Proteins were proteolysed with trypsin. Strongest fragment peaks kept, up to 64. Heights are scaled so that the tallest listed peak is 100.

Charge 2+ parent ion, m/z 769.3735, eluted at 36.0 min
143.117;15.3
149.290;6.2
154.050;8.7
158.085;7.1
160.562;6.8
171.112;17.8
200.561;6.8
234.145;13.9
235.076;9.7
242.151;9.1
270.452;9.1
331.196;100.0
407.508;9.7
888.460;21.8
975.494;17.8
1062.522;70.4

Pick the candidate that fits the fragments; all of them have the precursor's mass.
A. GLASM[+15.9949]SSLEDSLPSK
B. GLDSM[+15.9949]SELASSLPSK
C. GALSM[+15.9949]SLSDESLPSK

Candidate A.

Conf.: 0.99
Assignments:
234.145 y2
331.196 y3
888.460 y8
975.494 y9
1062.522 y10
171.112 b2
242.151 b3
143.117 a2